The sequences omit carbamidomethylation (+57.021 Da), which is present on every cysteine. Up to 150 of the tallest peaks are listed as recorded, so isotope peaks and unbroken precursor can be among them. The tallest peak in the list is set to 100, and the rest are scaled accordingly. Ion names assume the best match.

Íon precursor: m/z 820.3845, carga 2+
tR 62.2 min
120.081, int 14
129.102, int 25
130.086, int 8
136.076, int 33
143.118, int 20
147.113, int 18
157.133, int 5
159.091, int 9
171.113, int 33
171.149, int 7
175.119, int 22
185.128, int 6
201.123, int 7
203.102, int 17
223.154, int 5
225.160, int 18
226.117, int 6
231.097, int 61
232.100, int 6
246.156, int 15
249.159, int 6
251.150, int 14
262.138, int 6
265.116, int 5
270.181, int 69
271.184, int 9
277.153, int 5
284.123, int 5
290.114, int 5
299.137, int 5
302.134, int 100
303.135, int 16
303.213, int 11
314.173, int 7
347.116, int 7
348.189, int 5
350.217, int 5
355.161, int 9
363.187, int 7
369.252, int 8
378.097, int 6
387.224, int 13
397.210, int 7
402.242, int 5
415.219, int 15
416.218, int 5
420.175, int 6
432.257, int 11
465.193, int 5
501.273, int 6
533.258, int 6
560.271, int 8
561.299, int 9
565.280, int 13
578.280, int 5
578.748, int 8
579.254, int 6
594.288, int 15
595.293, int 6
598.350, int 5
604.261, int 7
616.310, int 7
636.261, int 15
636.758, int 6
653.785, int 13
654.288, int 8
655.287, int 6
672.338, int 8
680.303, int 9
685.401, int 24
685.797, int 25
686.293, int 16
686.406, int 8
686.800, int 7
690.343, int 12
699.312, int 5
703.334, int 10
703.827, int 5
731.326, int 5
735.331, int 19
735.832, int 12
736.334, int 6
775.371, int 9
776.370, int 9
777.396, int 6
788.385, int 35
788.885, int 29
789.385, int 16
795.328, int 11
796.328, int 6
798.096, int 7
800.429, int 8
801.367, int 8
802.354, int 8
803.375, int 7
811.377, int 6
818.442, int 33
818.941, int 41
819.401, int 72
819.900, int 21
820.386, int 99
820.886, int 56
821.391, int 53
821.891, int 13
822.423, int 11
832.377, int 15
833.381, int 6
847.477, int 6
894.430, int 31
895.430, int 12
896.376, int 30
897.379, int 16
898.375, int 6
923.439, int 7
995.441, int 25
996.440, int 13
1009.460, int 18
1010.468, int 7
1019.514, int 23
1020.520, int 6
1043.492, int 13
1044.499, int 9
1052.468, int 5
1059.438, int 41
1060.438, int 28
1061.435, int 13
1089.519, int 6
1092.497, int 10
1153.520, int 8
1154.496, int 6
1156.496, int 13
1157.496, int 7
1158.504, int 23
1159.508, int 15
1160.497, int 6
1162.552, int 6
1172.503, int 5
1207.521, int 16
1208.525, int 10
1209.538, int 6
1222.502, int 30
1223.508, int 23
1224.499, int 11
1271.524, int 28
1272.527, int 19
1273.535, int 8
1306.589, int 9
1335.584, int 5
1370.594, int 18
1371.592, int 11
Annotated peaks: 120.08 F immonium; 129.10 y1-H2O; 130.09 y1-NH3; 143.12 a2; 147.11 y1; 171.11 b2; 270.18 b3; 271.18 b3 13C; 303.21 y2; 314.17 VVD internal; 369.25 b4; 378.10 DM[Oxidation]D internal; 432.26 y3; 561.30 y4; 578.75 y9 2+; 579.25 y9 2+ 13C; 604.26 y10-CH4SO 2+; 636.26 y10 2+; 636.76 y10 2+ 13C; 672.34 y5-H2O; 685.80 y11 2+; 686.29 y11 2+ 13C; 686.80 y11 2+ 13C2; 690.34 y5; 703.33 y12-CH4SO 2+; 735.33 y12 2+; 735.83 y12 2+ 13C; 736.33 y12 2+ 13C2; 788.39 precursor-CH4SO 2+; 788.89 precursor-CH4SO 2+ 13C; 789.39 precursor-CH4SO 2+ 13C2; 811.38 precursor-H2O 2+; 820.39 precursor 2+; 820.89 precursor 2+ 13C; 821.39 precursor 2+ 13C2; 821.89 precursor 2+ 13C3; 894.43 y7; 895.43 y7 13C; 1009.46 y8; 1010.47 y8 13C; 1092.50 y9-CH4SO; 1156.50 y9; 1157.50 y9 13C; 1207.52 y10-CH4SO; 1208.53 y10-CH4SO 13C; 1209.54 y10-CH4SO 13C2; 1271.52 y10; 1272.53 y10 13C; 1273.54 y10 13C2; 1306.59 y11-CH4SO; 1370.59 y11; 1371.59 y11 13C
Call: GLVVDM[Oxidation]DGFEEERK
Conf.: 99%
Theoretical neutral mass: 1638.7559 Da
Precursor mass error: -0.9 ppm
Bonds covered: 11 of 13
Precursor neutral mass: 1638.754 Da
Residues whose order the peaks leave open: G1-L2, G8-F9

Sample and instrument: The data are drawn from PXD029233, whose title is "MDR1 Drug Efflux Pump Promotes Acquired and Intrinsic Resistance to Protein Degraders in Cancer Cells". Taxon: Homo sapiens. The peptides result from digestion with trypsin. Method used for fragmentation: HCD.